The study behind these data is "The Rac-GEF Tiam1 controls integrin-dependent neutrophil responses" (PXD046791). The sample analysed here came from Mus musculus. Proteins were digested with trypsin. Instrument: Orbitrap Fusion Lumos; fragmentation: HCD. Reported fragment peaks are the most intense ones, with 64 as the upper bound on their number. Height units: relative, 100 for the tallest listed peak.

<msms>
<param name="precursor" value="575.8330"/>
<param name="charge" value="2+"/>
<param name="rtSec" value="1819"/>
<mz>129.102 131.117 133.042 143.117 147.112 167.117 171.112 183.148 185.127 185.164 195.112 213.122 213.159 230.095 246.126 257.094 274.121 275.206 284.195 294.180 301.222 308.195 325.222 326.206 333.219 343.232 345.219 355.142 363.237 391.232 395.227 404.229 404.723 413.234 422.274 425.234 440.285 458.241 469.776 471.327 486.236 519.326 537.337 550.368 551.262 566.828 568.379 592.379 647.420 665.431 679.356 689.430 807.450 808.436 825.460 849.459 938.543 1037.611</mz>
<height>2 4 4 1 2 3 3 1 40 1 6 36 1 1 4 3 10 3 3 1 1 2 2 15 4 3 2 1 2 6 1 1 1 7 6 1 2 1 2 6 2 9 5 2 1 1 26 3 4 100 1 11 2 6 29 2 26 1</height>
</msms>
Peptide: [Acetyl]-AVLC[Carbamidomethyl]PPPVKK
Reliability: 0.85
Calculated monoisotopic mass: 1149.6580 Da
Explained intensity: 85%
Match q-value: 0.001
Neutral mass: 1149.651 Da
Labelled peaks:
129.102  y1-H2O
133.042  C(cam) immonium
147.112  y1
185.127  a2
185.164  internal-VL-CO
195.112  b2-H2O
213.122  b2
213.159  internal-VL
246.126  internal-LC[Carbamidomethyl]-CO
274.121  internal-LC[Carbamidomethyl]
275.206  y2
294.180  internal-PPV
308.195  b3-H2O
325.222  internal-PVK
326.206  b3
333.219  y6 2+
355.142  internal-C[Carbamidomethyl]PP
391.232  internal-PPPV
404.723  y7-NH3 2+
413.234  y7 2+
422.274  internal-PPVK
458.241  a4
469.776  y8 2+
471.327  y4
486.236  b4
519.326  internal-PPPVK
566.828  precursor-H2O 2+
568.379  y5
665.431  y6
808.436  y7-NH3
825.460  y7
938.543  y8
1037.611  y9